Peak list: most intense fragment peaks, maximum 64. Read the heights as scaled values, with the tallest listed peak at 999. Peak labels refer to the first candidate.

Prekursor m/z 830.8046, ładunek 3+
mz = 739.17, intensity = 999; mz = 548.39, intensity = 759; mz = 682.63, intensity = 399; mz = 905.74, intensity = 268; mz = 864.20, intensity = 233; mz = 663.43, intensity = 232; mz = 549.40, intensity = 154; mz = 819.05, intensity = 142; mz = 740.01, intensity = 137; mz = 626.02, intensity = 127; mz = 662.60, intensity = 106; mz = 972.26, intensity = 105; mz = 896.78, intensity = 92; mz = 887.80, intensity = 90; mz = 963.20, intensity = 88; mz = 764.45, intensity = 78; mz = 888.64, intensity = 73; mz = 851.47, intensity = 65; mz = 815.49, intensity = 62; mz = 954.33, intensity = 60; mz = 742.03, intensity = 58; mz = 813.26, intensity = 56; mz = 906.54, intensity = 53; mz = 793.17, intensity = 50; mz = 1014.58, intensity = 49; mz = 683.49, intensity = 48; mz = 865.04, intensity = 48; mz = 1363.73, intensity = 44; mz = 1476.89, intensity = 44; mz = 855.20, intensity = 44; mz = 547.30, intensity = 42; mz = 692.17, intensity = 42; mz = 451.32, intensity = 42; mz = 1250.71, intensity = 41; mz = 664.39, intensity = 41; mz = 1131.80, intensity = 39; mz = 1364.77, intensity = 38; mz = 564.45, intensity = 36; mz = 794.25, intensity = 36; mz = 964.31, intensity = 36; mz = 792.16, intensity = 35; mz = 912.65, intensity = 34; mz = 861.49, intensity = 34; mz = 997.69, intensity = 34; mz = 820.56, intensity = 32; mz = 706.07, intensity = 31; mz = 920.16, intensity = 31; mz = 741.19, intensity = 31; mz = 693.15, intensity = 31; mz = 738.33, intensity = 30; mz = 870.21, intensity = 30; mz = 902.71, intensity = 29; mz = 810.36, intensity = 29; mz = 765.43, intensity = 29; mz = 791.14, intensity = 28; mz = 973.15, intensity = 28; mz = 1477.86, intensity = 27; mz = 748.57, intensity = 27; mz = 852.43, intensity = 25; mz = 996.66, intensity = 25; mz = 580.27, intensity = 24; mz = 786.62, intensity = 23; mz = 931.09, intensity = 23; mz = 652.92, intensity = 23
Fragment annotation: [(739.17, "b10(2+)"), (548.39, "y2"), (682.63, "b9(2+)"), (905.74, "b13-H2O(2+)"), (864.20, "b12(2+)"), (663.43, "y3"), (549.40, "y2 iso1"), (626.02, "b8(2+)"), (972.26, "b14(2+)"), (963.20, "b14-H2O(2+)"), (764.45, "y4"), (851.47, "y5"), (815.49, "y11(2+)"), (742.03, "y10(2+)"), (1014.58, "y6"), (1363.73, "b9"), (1476.89, "b10"), (451.32, "y1"), (1250.71, "b8"), (664.39, "y3 iso1"), (1364.77, "b9 iso1"), (861.49, "b5"), (820.56, "b11(2+)"), (765.43, "y4 iso1"), (1477.86, "b10 iso1"), (748.57, "b4"), (852.43, "y5 iso1")]
Best hit: [TMTpro]-LTDNIFLEILYSTDPK[TMTpro] 0.99
PTMs: a TMTpro tag on the N-terminus and a TMTpro tag on K16
Molecular formula: C103[13C]14H186N20[15N]4O34
Calculated monoisotopic mass: 2489.3914 Da
Precursor error: +0.2 ppm
Explained intensity: 70%
Bond coverage: 11 of 15
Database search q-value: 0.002
Neutral mass: 2489.392 Da
Stretches of unproven order: L1-N4, L7-E8

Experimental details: The biological material was derived from Homo sapiens. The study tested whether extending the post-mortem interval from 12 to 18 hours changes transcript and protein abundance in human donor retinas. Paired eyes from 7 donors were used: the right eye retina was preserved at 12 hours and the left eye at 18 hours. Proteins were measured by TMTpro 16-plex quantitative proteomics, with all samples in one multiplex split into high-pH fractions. Sample details: material: retina (macular punch inferior to fovea); mixed in multiplex: post-mortem interval 12 h and 18 h, 7 donors; fraction: high pH fraction 33% acetonitrile. Digestion was done with trypsin. Mass spectrometer: Orbitrap Eclipse. Fragmentation method: CID. Expect fragment mass errors of up to 0.5 m/z.